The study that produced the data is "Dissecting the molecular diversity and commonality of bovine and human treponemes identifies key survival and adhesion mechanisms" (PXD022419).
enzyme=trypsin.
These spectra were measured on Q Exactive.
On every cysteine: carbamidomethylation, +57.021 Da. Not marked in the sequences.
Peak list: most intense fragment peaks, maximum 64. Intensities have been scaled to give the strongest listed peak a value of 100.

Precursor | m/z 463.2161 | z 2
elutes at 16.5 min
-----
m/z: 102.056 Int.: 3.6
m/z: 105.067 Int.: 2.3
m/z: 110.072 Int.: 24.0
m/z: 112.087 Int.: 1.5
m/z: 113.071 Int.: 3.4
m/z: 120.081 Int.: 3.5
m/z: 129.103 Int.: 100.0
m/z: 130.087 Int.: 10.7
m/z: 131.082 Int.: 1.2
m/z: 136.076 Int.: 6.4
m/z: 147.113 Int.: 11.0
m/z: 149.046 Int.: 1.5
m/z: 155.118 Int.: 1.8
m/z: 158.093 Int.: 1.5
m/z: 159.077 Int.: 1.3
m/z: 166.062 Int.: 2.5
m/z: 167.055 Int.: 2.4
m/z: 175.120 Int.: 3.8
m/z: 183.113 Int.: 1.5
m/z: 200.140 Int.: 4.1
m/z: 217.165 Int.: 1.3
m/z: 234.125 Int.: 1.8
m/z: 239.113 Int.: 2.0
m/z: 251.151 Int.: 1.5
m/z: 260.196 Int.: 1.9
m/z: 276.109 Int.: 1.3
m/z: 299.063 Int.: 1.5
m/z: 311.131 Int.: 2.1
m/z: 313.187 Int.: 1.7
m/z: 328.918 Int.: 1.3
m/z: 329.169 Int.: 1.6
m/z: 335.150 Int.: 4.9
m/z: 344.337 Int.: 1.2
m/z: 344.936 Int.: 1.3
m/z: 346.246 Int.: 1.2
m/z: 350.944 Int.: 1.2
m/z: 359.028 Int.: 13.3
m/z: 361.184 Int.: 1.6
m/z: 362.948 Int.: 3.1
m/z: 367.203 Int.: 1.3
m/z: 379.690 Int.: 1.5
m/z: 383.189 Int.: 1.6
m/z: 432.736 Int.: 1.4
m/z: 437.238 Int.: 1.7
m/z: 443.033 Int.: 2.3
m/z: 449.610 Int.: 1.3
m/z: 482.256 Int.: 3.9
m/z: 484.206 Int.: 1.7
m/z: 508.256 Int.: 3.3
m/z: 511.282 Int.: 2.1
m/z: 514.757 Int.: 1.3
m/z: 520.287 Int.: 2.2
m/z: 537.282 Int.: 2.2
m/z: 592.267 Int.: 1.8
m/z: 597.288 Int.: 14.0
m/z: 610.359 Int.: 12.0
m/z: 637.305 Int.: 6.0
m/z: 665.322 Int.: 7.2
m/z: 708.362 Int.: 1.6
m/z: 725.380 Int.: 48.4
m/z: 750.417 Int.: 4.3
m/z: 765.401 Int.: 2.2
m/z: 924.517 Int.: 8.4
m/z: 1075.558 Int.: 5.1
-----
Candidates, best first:
  CKEFGER (prob. 90%)
PTMs: only the fixed ones
Chemical formula: C38H60N12O13S
Theoretical neutral mass: 924.4124 Da
Cleavages seen: 5 of 6
Protein: Flavodoxin (HMPREF9195_01031, A0AA87TF87)
Position in protein: 132-138
Residues the ladder does not order: G5-E6
Peak labels: 102.056 = immonium E | 112.087 = immonium R-NH3 | 120.081 = immonium F | 158.093 = y1-NH3 | 175.120 = y1 | 361.184 = y3 | 508.256 = y4 | 637.305 = y5 | 765.401 = y6